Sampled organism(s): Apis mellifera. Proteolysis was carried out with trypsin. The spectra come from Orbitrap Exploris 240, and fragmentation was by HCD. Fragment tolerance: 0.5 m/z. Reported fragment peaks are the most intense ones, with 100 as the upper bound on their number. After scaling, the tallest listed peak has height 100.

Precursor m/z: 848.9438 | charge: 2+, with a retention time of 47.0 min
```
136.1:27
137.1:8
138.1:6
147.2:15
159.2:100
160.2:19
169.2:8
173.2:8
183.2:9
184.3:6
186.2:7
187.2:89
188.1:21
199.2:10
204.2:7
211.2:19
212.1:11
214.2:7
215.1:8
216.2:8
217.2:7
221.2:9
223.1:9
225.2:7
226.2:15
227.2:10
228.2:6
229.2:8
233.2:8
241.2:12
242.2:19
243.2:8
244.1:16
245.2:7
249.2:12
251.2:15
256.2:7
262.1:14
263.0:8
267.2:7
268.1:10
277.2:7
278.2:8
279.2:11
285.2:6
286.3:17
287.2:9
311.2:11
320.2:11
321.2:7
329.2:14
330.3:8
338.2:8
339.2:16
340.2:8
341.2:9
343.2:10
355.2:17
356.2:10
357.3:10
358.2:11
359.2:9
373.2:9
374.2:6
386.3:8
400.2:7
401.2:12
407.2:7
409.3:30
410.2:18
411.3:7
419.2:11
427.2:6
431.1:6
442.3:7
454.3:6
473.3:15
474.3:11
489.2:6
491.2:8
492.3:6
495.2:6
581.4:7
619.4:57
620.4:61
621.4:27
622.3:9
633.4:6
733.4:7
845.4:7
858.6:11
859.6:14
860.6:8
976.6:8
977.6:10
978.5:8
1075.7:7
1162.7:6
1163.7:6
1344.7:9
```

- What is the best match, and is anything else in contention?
  SVVSYSVDQLPLFDK (0.99)

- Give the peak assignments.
  147.2  y1
262.1  y2
409.3  y3
619.4  y5
581.4  y10^2+
187.2  b2
286.3  b3
373.2  b4
169.2  b2-18
268.1  b3-18
355.2  b4-18
159.2  a2
136.1  imm(Y)

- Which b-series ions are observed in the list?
  b2, b3 and b4.

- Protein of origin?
  ATP synthase subunit gamma (552699, A0A7M7RBY2), residues 190 to 204.

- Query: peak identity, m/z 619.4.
  mz=619.4; ion=y5; description=the last 5 residues (PLFDK), charge 1+